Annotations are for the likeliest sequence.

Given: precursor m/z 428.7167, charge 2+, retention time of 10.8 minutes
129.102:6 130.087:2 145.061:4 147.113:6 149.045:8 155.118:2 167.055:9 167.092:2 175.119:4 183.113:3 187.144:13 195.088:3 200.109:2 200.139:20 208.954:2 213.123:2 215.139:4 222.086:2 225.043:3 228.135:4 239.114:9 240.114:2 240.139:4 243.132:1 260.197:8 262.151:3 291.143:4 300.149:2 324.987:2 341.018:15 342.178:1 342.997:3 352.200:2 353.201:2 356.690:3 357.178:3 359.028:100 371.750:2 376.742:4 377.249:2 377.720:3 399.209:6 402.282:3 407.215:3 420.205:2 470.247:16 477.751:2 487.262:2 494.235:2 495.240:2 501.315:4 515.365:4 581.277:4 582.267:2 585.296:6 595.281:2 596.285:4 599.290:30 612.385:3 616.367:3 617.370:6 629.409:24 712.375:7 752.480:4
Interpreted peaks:
* 145.06 = b1
* 175.12 = y1
* 262.15 = y2
* 291.14 = y5-H2O 2+
* 300.15 = y5 2+
* 356.69 = y6 2+
* 399.21 = y3
* 420.21 = precursor-NH3 2+
* 470.25 = y4
* 581.28 = y5-H2O
* 582.27 = y5-NH3
* 595.28 = b5
* 599.29 = y5
* 712.38 = y6
Candidates:
1) (carb)-TIEAHSR | fairly confident
Molecular formula: C34H57N13O13
Bond coverage: 6 of 6
Species: Mus musculus

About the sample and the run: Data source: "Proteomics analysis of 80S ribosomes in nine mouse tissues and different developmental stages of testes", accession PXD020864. In terms of species, the sample is from Mus musculus. Sample conditions: material: brain; time: adult; extract: 80S ribosome (monosome) proteins. Proteins were cut into peptides with trypsin. Fragmentation was carried out by HCD, with Orbitrap Fusion Lumos as the instrument.